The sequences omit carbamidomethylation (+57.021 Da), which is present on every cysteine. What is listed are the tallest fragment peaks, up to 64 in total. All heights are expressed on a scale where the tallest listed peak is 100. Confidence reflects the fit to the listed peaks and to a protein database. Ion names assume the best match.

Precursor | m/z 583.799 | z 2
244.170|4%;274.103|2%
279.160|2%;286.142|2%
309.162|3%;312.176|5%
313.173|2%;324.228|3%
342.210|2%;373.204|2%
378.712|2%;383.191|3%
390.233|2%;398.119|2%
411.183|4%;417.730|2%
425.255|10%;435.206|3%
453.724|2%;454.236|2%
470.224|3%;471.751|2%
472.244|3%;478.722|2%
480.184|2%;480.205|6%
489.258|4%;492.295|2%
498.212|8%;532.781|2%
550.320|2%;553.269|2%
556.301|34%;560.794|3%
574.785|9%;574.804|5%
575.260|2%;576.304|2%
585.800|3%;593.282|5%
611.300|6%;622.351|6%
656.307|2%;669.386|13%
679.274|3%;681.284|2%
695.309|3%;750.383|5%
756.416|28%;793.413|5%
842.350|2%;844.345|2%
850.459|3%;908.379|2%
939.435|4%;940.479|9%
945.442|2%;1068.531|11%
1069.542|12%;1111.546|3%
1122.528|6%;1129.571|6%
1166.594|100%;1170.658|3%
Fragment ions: 312.176 (y2 +HR); 425.255 (y3 +L); 556.301 (y4 +M); 669.386 (y5 +L); 756.416 (y6 +S); 378.712 (y6^2+); 471.751 (y8^2+ +GE); 411.183 (b4); 498.212 (b5 +S); 611.300 (b6 +L); 480.205 (b5-18); 593.282 (b6-18); 383.191 (a4); 470.224 (a5); 574.804 (parent-18^2+); 1166.594 (parent); 274.103 (internal-GES)
Top candidate: [Gln->pyro-Glu]-QIGESLMLHR, 99%
Chemical formula: C50H83N15O15S
Calculated mass: 1165.5914 Da
Cleavages seen: 6 of 9
Protein: Oligopeptide/dipeptide ABC transporter, ATPase subunit (Amuc_1852, B2UN55)
Residues: 114-123
Measured neutral mass: 1165.583 Da

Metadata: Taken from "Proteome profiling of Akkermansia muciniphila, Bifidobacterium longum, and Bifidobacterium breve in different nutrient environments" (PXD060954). Derived from Akkermansia muciniphila ATCC BAA-835. Cell pellets lysed in 8 M urea, reduced, FASP alkylation and trypsin digestion, C18 ZipTip desalting; nanoElute C18 (25 cm Aurora) separation on a timsTOF Pro in positive DDA-PASEF mode; spectral counting (NSAF) quantification. Sample details: strain: ATCC BAA-835; treatment: monoculture; medium: BHI base medium; material: cell pellet; time: 24 h. The proteins underwent trypsin digestion. Measurements were performed with timsTOF Pro as the instrument.